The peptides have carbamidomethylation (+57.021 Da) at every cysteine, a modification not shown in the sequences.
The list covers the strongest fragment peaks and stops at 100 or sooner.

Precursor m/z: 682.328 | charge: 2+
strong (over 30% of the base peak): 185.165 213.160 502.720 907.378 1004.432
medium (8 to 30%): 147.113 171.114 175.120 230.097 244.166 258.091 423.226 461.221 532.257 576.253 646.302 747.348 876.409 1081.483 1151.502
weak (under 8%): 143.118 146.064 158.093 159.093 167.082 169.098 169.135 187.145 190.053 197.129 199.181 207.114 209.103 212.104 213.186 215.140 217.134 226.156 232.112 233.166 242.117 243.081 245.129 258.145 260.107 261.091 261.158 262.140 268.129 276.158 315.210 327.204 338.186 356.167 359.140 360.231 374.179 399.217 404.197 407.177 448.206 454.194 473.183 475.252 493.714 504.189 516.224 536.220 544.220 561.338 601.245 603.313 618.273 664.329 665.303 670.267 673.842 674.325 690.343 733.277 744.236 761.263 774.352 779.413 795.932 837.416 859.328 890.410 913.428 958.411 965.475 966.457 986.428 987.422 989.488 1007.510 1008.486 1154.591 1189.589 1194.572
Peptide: VLFPCTNAGCPK
Reliability: high, 99%
Lower-ranked matches: -
Chemical formula: C59H94N16O17S2 | Calculated monoisotopic mass: 1362.6424 Da | Precursor neutral mass: 1362.641 Da | Stretches of unproven order: V1-L2
Explained peaks:
- y1, 147.113
- a2, 185.165
- b2, 213.160
- int(FP-CO), 217.134
- y2-H2O, 226.156
- int(PC-CO), 230.097
- int(LF-CO), 233.166
- y2, 244.166
- int(FP), 245.129
- int(PC), 258.091
- int(LF), 261.158
- int(PCT), 359.140
- b3, 360.231
- y7²⁺, 374.179
- y3, 404.197
- y8²⁺, 454.194
- y4, 461.221
- int(PCTN), 473.183
- y9-H2O²⁺, 493.714
- y9²⁺, 502.720
- y5, 532.257
- int(PCTNA), 544.220
- y10²⁺, 576.253
- int(PCTNAG), 601.245
- y6, 646.302
- y7, 747.348
- y8, 907.378
- y9-H2O, 986.428
- y9, 1004.432
- y10, 1151.502

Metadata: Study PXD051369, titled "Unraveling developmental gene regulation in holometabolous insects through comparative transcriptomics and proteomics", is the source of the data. Origin (species): Bombyx mori. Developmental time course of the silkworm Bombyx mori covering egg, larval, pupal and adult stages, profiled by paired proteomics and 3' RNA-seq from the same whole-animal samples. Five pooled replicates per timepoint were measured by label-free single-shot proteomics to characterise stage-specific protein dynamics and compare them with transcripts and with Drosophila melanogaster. Protease for the digest: trypsin. Spectra were acquired by HCD fragmentation; the instrument was Orbitrap Exploris 480.